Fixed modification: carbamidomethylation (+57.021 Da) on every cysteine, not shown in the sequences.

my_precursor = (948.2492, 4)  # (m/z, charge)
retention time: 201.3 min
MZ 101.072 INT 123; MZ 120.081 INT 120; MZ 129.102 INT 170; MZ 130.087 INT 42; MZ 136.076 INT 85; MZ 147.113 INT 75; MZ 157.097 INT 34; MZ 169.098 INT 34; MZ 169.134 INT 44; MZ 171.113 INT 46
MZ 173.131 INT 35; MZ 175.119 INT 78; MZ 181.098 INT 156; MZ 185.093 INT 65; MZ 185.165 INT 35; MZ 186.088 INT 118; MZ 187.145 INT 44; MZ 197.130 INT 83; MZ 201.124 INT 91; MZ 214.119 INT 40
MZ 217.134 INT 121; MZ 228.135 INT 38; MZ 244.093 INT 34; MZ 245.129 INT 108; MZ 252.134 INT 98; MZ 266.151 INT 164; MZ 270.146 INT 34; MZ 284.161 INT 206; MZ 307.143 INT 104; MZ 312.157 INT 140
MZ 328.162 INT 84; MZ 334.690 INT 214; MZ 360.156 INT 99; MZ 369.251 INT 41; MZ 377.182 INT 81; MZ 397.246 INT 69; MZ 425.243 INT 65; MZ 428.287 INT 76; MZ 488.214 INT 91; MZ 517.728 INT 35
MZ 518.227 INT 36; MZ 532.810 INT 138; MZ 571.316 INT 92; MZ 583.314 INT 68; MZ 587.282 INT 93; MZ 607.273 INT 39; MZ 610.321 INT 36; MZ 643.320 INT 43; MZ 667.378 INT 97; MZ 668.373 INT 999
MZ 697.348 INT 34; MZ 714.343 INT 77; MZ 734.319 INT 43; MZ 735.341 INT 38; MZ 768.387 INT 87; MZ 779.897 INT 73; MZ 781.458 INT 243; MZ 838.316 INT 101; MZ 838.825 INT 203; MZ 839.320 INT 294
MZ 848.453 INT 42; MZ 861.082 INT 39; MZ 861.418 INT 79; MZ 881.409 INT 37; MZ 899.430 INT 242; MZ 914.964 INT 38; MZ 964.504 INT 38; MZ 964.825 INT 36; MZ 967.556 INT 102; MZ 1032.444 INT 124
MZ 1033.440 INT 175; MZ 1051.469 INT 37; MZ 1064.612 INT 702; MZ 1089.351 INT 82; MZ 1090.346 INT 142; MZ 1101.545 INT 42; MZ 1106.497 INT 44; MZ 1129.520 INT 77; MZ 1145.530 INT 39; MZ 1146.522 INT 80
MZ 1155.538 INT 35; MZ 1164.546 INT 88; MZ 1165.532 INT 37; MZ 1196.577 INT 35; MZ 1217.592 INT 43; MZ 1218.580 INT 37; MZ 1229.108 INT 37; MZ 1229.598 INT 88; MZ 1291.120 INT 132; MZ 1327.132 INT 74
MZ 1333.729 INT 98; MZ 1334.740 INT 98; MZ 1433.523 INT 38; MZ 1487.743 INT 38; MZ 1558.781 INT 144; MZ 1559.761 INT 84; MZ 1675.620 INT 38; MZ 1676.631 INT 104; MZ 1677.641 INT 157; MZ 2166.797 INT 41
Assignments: {"y1+ +R": 175.119, "y5+": 571.316, "y6+ +P": 668.373, "y6++": 334.690, "y7+ +I": 781.458, "y9+ +SV": 967.556, "y10+ +P": 1064.612, "y10++": 532.810, "y13+ +PTA": 1333.729, "y13++": 667.378, "y28+++": 964.504, "b2+ +GQ": 186.088, "b6+": 610.321, "b7+ +S": 697.348, "b8+ +A": 768.387, "b9+ +M": 899.430, "b24++": 1229.108, "b9-H2O+": 881.409, "int(APT-H2O)": 252.134, "int(PPA)": 266.151, "int(APT)": 270.146, "int(PSV)": 284.161, "int(PVD)": 312.157, "int(QQA)": 328.162, "int(PSVI)": 397.246, "int(PPAPED)": 607.273, "imm(Q)": 101.072, "y13+ 13C": 1334.740}
Candidates:
* GQPVDLSAMPPAPEDLKPQQASQAPTAPSVIPPAVER (0.90)
PTMs: none | Formula: C166H269N45O54S | Calculated mass: 3788.9407 Da | Bonds covered: 12 of 36 | Organism: Homo sapiens

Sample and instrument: Organism: Homo sapiens. The sample: material: cell line; strain: IGROV1CP. Cleaved with trypsin. Acquired with HCD fragmentation.